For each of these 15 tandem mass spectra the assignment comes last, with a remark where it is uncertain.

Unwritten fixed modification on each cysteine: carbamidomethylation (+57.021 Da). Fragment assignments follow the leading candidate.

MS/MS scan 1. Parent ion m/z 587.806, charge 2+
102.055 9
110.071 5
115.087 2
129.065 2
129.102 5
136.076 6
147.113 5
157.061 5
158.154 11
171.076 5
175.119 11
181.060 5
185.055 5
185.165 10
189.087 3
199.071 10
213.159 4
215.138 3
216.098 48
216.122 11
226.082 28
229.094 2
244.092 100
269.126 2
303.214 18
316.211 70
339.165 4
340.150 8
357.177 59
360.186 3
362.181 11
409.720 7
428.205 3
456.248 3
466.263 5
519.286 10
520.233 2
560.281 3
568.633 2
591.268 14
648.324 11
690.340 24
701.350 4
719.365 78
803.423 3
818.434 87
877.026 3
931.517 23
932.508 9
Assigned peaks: 244.092 [b2] | 818.434 [y7] | 719.365 [y6] | 357.177 [b3] | 216.098 [a2] | 226.082 [b2-H2O] | 931.517 [y8] | 303.214 [y2] | 648.324 [y5] | 185.165 [internal-IV-CO] | 519.286 [y4] | 102.055 [E immonium] | 340.150 [b3-NH3] | 409.720 [y7(2+)] | 129.102 [y1-H2O] | 147.113 [y1] | 466.263 [y8(2+)] | 339.165 [b3-H2O] | 213.159 [internal-IV] | 701.350 [y6-H2O] | 360.186 [y6(2+)] | 456.248 [b4]
Call: NEIVAETDRK
Confidence: 99%
Not ruled out: none close

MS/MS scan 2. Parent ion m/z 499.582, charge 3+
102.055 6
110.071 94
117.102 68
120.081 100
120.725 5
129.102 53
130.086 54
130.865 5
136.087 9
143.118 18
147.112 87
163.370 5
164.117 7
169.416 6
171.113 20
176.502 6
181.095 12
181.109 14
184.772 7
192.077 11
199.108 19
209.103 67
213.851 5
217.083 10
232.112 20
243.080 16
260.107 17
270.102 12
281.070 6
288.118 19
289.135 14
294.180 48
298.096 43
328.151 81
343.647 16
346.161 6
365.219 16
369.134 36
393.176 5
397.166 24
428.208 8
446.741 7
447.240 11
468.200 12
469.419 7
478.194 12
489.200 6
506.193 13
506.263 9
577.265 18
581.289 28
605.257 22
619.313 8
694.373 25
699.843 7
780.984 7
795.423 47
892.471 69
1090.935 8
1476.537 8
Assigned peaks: 120.081 [F immonium] | 110.071 [H immonium] | 147.112 [y1] | 892.471 [y8] | 209.103 [internal-HA] | 130.086 [y1-NH3] | 129.102 [y1-H2O] | 294.180 [y2] | 795.423 [y7] | 298.096 [internal-CH] | 369.134 [internal-CHA] | 581.289 [y5] | 694.373 [y6] | 397.166 [b3] | 605.257 [b5] | 171.113 [internal-PT-CO] | 232.112 [a2] | 288.118 [internal-SEA] | 199.108 [internal-PT] | 577.265 [a5] | 260.107 [b2] | 365.219 [y3] | 181.109 [internal-HA-CO] | 506.193 [internal-CHAH] | 468.200 [b4] | 181.095 [internal-PT-H2O] | 270.102 [internal-CH-CO] | 217.083 [internal-SE] | 506.263 [y9-H2O(2+)] | 619.313 [y11(2+)] | 446.741 [y8(2+)] | 346.161 [internal-HAH] | 102.055 [E immonium] | 393.176 [b7-H2O(2+)]
Call: VCHAHPTLSEAFK
Confidence: 99%
Not ruled out: none close

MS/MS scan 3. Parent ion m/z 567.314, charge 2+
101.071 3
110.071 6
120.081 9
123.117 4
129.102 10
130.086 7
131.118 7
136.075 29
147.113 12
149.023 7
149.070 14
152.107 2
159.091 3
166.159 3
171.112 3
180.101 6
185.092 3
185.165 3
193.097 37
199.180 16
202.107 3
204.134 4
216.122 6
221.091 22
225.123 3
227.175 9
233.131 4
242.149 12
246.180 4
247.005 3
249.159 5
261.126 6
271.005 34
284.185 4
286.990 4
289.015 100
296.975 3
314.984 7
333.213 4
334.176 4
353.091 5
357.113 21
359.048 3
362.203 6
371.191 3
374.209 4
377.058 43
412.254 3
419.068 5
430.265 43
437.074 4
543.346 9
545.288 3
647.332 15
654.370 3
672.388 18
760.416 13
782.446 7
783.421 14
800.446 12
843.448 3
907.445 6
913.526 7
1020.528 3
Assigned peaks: 199.180 [a2] | 647.332 [y7] | 760.416 [y8] | 147.113 [y1] | 129.102 [y1-H2O] | 227.175 [b2] | 130.086 [y1-NH3] | 907.445 [y9] | 362.203 [y4] | 204.134 [y2] | 374.209 [b3] | 843.448 [y9-CH4SO] | 1020.528 [y10]
Call: ILM(+15.99)LGLDSAGK
Confidence: 90%
Not ruled out: none close

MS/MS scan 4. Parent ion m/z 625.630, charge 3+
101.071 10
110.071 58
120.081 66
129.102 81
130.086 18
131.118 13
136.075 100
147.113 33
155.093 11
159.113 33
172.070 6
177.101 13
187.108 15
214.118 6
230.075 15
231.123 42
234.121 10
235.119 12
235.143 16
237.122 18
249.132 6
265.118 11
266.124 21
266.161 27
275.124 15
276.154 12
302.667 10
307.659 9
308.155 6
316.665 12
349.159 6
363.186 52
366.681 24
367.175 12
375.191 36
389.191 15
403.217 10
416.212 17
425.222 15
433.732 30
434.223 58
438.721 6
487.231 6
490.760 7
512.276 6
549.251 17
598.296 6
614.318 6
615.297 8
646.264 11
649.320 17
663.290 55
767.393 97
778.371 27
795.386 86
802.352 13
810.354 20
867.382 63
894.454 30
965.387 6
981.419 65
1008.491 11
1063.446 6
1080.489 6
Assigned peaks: 136.075 [Y immonium] | 767.393 [a6] | 795.386 [b6] | 129.102 [y1-H2O] | 120.081 [F immonium] | 981.419 [y9] | 867.382 [y8] | 110.071 [H immonium] | 434.223 [y4] | 663.290 [y6] | 363.186 [y3] | 147.113 [y1] | 894.454 [b7] | 266.161 [b2] | 266.124 [y5-H2O(2+)] | 810.354 [y7] | 130.086 [y1-NH3] | 237.122 [internal-TY-CO] | 549.251 [y5] | 416.212 [y4-H2O] | 275.124 [internal-HH] | 230.075 [internal-ND] | 389.191 [b6-H2O(2+)] | 316.665 [b5(2+)] | 276.154 [y2] | 265.118 [internal-TY] | 1008.491 [b8] | 646.264 [y6-NH3] | 403.217 [b3] | 101.071 [Q immonium] | 307.659 [b5-H2O(2+)] | 615.297 [b5-NH3] | 438.721 [b7-H2O(2+)] | 1080.489 [y10] | 214.118 [internal-VN] | 172.070 [internal-NG] | 308.155 [b5-NH3(2+)] | 249.132 [b2-NH3] | 614.318 [b5-H2O]
Call: KHHQTYVNGFNDASEK
Confidence: 99%
Not ruled out: none close

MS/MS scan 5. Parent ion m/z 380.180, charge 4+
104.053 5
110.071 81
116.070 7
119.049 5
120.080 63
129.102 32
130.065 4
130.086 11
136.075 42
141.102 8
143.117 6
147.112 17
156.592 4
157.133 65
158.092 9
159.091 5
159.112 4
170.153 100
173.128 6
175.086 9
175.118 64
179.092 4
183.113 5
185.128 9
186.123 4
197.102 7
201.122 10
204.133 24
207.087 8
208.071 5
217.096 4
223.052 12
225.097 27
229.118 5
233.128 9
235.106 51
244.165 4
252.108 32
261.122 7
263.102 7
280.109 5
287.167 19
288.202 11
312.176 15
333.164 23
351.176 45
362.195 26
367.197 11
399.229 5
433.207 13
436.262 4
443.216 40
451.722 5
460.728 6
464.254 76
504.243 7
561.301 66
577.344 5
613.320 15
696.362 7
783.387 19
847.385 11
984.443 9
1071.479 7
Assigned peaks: 110.071 [H immonium] | 157.133 [a2] | 175.118 [y1] | 136.075 [Y immonium] | 443.216 [y3] | 312.176 [y2] | 613.320 [y5] | 185.128 [b2] | 158.092 [y1-NH3] | 104.053 [M immonium] | 156.592 [y2(2+)]
Call: ALDYSHSMGIMHR
Confidence: 90%
Not ruled out: none close

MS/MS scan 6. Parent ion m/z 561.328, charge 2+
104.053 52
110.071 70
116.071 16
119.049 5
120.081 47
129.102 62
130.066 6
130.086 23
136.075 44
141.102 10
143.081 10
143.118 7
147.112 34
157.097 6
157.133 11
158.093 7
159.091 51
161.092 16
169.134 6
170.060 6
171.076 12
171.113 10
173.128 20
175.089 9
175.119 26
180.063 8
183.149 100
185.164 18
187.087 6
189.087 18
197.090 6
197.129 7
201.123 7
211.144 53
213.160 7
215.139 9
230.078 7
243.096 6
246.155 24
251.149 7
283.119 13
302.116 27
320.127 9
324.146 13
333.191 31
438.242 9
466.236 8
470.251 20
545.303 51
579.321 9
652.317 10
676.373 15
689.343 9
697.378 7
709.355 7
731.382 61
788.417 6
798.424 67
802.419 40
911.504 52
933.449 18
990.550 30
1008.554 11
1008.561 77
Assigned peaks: 183.149 [a2] | 1008.561 [y8] | 110.071 [H immonium] | 798.424 [y6] | 129.102 [y1-H2O] | 211.144 [b2] | 911.504 [y7] | 159.091 [W immonium] | 147.112 [y1] | 333.191 [y2] | 990.550 [y8-H2O] | 130.086 [y1-NH3] | 470.251 [y3] | 676.373 [internal-PLTNLH] | 324.146 [internal-HW] | 215.139 [internal-LT] | 697.378 [y5] | 197.129 [internal-LT-H2O] | 251.149 [internal-LH]
Call: LPLTNLHWK
Confidence: 99%
Not ruled out: none close

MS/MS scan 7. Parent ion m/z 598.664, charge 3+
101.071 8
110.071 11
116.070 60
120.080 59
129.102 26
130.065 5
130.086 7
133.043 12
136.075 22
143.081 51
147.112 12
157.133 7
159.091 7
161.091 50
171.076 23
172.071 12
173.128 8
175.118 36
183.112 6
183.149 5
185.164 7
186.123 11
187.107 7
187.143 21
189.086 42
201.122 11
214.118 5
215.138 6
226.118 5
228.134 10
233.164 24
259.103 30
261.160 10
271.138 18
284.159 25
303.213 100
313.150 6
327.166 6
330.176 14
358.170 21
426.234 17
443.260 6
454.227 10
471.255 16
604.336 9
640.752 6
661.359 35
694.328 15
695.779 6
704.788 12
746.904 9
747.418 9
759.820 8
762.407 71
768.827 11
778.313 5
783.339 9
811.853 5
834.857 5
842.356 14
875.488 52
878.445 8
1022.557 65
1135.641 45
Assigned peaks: 303.213 [y2] | 120.080 [F immonium] | 161.091 [a2] | 189.086 [b2] | 175.118 [y1] | 661.359 [y6] | 259.103 [internal-SGN] | 284.159 [b3-H2O] | 171.076 [b2-H2O] | 604.336 [y5] | 746.904 [y14(2+)]
Call: STLSGNILFLSGSVDKR
Confidence: 90%
Not ruled out: none close

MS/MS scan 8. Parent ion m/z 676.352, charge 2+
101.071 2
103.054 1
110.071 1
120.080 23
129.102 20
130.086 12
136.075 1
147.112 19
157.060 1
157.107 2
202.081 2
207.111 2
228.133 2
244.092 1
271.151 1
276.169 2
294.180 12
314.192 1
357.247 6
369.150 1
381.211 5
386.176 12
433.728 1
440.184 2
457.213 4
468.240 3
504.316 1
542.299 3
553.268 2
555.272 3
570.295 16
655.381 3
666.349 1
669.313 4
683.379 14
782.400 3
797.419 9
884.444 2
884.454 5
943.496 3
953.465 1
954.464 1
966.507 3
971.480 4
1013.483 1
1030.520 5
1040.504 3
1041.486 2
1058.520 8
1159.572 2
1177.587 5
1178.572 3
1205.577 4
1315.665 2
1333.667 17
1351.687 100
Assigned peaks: 1351.687 [precursor] | 120.080 [F immonium] | 129.102 [y1-H2O] | 147.112 [y1] | 570.295 [b5] | 683.379 [b6] | 294.180 [y2] | 130.086 [y1-NH3] | 386.176 [b3] | 797.419 [b7] | 1058.520 [b10] | 381.211 [y3] | 1030.520 [a10] | 1177.587 [y11-H2O] | 884.454 [b8] | 1205.577 [b11] | 457.213 [b4] | 971.480 [b9] | 669.313 [y6] | 1040.504 [b10-H2O] | 555.272 [y5] | 542.299 [a5] | 468.240 [y4] | 655.381 [a6] | 966.507 [y9] | 782.400 [y7] | 943.496 [a9] | 1178.572 [y11-NH3] | 276.169 [y2-H2O] | 228.133 [internal-IN] | 1041.486 [b10-NH3] | 553.268 [b5-NH3] | 202.081 [internal-NS] | 440.184 [b4-NH3] | 433.728 [b8-H2O(2+)] | 954.464 [b9-NH3] | 271.151 [b2] | 953.465 [b9-H2O] | 666.349 [b6-NH3] | 369.150 [b3-NH3]
Call: RNDAIINSSSFK
Confidence: 99%
Not ruled out: none close

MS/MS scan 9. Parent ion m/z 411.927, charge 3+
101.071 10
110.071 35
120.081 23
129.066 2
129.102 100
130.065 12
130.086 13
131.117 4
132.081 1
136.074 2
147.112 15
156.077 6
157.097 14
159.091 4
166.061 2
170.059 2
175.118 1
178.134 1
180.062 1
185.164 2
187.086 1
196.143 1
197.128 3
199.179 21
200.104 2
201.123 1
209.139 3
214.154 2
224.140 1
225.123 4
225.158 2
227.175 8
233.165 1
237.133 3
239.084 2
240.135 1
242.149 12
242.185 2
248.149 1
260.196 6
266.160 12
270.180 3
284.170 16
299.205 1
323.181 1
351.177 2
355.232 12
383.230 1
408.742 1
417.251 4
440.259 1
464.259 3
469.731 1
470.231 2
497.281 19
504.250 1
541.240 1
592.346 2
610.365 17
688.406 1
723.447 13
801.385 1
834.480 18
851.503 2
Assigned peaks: 129.102 [a2] | 110.071 [H immonium] | 199.179 [internal-LL-CO] | 497.281 [y5] | 834.480 [y8-NH3] | 610.365 [y6] | 284.170 [y2] | 147.112 [y1] | 157.097 [b2] | 130.086 [y1-NH3] | 723.447 [y7] | 242.149 [internal-LQ] | 355.232 [internal-LLQ] | 266.160 [y2-H2O] | 101.071 [Q immonium] | 227.175 [internal-LL] | 237.133 [internal-VH] | 270.180 [b3] | 209.139 [internal-VH-CO] | 214.154 [internal-LQ-CO] | 351.177 [internal-GGVH] | 851.503 [y8] | 242.185 [a3] | 440.259 [y4]
Call: GVLLQLLGGVHK
Confidence: 99%
Not ruled out: none close

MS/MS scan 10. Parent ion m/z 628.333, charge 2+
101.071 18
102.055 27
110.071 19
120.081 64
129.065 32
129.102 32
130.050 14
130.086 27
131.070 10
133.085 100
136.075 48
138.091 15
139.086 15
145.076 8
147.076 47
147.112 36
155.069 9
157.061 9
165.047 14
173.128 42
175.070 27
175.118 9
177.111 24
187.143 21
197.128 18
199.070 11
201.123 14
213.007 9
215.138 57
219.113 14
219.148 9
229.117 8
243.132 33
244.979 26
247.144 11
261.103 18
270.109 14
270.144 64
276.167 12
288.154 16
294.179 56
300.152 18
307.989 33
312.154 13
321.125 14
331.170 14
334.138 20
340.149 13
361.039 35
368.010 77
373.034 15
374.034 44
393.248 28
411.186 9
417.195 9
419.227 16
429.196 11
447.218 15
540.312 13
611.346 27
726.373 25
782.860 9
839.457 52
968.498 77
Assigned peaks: 968.498 [y8] | 120.081 [F immonium] | 270.144 [b3-H2O] | 294.179 [y2] | 839.457 [y7] | 147.076 [a2] | 147.112 [y1] | 129.102 [y1-H2O] | 393.248 [y3] | 102.055 [E immonium] | 611.346 [y5] | 130.086 [y1-NH3] | 175.070 [b2] | 726.373 [y6] | 334.138 [internal-DAF] | 300.152 [internal-LDA] | 288.154 [b3] | 447.218 [internal-LDAF] | 540.312 [y4] | 276.167 [y2-H2O] | 429.196 [internal-ELDA] | 417.195 [b4] | 157.061 [b2-H2O]
Call: SSIELDAFVFK
Confidence: 99%
Not ruled out: none close

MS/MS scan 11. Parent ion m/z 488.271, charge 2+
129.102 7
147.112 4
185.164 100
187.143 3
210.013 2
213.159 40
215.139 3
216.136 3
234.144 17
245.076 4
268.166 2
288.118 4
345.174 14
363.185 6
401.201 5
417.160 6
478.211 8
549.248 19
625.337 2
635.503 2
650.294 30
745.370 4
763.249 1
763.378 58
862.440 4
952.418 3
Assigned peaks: 185.164 [a2] | 763.378 [y7] | 213.159 [b2] | 650.294 [y6] | 549.248 [y5] | 234.144 [y2] | 345.174 [y3-H2O] | 478.211 [y4] | 129.102 [y1-H2O] | 363.185 [y3] | 417.160 [internal-TADE] | 401.201 [internal-ITAD] | 862.440 [y8] | 745.370 [y7-H2O] | 147.112 [y1] | 245.076 [internal-DE] | 288.118 [internal-TAD] | 187.143 [internal-IT-CO] | 215.139 [internal-IT]
Call: IVITADESK
Confidence: 99%
Not ruled out: none close

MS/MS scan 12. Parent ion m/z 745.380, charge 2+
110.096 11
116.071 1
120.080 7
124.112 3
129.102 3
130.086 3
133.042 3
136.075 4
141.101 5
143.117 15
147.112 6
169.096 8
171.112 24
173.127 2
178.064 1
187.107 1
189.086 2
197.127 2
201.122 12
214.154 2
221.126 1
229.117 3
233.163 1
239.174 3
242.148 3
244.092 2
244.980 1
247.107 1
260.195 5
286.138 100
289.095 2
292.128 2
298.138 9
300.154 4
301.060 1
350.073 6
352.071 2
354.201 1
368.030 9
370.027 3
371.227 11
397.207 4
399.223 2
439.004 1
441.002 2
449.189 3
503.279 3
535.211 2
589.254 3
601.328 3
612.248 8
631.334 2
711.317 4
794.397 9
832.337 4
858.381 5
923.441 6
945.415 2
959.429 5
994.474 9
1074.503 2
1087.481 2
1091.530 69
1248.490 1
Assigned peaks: 286.138 [b3] | 1091.530 [y10] | 171.112 [b2] | 143.117 [a2] | 201.122 [internal-IS] | 371.227 [a4] | 147.112 [y1] | 300.154 [internal-ALD] | 129.102 [y1-H2O] | 242.148 [internal-IQ] | 229.117 [internal-DI] | 130.086 [y1-NH3] | 503.279 [y5] | 214.154 [internal-IQ-CO] | 399.223 [b4] | 173.127 [internal-IS-CO] | 1074.503 [y10-NH3]
Call: AVDIQEMISGALDK
Confidence: 30%
Not ruled out: none close

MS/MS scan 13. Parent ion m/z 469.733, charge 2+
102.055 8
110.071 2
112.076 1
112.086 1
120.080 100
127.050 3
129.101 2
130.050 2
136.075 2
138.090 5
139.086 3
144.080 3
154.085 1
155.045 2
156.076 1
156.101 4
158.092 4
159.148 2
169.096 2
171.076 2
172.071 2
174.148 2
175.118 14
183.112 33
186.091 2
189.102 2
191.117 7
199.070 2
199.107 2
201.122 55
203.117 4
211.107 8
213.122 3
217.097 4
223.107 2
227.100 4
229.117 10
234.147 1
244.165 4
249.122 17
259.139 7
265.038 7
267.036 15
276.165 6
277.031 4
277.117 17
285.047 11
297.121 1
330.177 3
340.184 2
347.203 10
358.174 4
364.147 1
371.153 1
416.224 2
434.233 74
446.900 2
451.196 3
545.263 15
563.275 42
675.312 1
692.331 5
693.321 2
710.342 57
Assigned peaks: 120.080 [F immonium] | 434.233 [y4] | 710.342 [y6] | 201.122 [a2] | 563.275 [y5] | 277.117 [internal-FE] | 249.122 [internal-FE-CO] | 545.263 [y5-H2O] | 175.118 [y1] | 347.203 [y3] | 229.117 [b2] | 211.107 [b2-H2O] | 102.055 [a1] | 259.139 [y2-NH3] | 276.165 [y2] | 692.331 [y6-H2O] | 158.092 [y1-NH3] | 358.174 [b3-H2O] | 330.177 [y3-NH3] | 693.321 [y6-NH3] | 416.224 [y4-H2O] | 112.086 [R-NH3 immonium] | 364.147 [internal-FES]
Call: EVFESATR
Confidence: 98%
Not ruled out: none close

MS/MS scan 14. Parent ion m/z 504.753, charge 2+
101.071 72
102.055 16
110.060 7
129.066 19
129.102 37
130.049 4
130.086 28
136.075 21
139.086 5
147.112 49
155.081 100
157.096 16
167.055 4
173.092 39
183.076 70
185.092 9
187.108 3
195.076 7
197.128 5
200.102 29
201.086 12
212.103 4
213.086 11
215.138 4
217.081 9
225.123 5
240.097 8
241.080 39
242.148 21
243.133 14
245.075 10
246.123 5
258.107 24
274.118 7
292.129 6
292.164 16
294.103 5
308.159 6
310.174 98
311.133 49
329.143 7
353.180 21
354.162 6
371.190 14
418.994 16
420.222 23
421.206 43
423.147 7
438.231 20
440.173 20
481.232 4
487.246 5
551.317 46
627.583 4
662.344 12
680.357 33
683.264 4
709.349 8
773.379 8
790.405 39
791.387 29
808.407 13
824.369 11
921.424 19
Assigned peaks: 310.174 [y2] | 101.071 [Q immonium] | 183.076 [b2-H2O] | 311.133 [b3-H2O] | 147.112 [y1] | 551.317 [y4] | 421.206 [y3-NH3] | 173.092 [a2] | 790.405 [y6-H2O] | 129.102 [y1-H2O] | 680.357 [y5] | 200.102 [internal-AQ] | 791.387 [y6-NH3] | 130.086 [y1-NH3] | 258.107 [internal-QE] | 420.222 [y3-H2O] | 242.148 [internal-LQ] | 353.180 [internal-QEL-H2O] | 136.075 [Y immonium] | 438.231 [y3] | 440.173 [b4-H2O] | 292.164 [y2-H2O] | 102.055 [a1] | 371.190 [internal-QEL] | 243.133 [internal-EL] | 808.407 [y6] | 201.086 [b2] | 662.344 [y5-H2O] | 240.097 [internal-QE-H2O] | 329.143 [b3] | 292.129 [internal-QY] | 225.123 [internal-EL-H2O] | 215.138 [internal-EL-CO]
Call: EAQELQYK
Confidence: 98%
Not ruled out: none close

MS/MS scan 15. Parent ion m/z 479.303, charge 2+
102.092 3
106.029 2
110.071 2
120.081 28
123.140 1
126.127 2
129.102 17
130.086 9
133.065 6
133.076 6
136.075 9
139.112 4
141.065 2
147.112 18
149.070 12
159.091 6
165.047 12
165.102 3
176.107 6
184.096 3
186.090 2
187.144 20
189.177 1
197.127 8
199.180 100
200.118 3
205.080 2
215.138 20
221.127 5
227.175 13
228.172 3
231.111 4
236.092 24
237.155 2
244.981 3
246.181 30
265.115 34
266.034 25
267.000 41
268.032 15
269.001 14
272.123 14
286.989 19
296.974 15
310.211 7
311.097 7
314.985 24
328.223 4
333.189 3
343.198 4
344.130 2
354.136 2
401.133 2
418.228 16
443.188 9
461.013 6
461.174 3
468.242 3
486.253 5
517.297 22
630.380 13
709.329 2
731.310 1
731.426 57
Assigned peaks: 199.180 [a2] | 731.426 [y7] | 246.181 [y2] | 517.297 [y5] | 147.112 [y1] | 129.102 [y1-H2O] | 418.228 [y4] | 272.123 [internal-VGD] | 227.175 [b2] | 630.380 [y6] | 130.086 [y1-NH3] | 310.211 [b3-H2O] | 343.198 [y3-H2O] | 328.223 [b3] | 228.172 [y2-H2O]
Call: LITLVGDVK
Confidence: 90%
Not ruled out: none close

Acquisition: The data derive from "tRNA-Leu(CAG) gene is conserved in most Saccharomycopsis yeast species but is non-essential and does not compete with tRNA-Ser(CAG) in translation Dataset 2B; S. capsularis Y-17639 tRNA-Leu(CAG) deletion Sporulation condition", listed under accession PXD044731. Biological source: Saccharomycopsis capsularis. Cells scraped from YM agar after 24 days; Preomics iST lysis, LysC/trypsin digestion, optional iST fractionation; C18 nanoLC (60 or 180 min gradient) on Q Exactive, data-dependent top-12 HCD. Protein cleavage by trypsin. Spectrometer: Q Exactive. Fragment m/z values are singly charged equivalents where a charge could be assigned, and as recorded otherwise.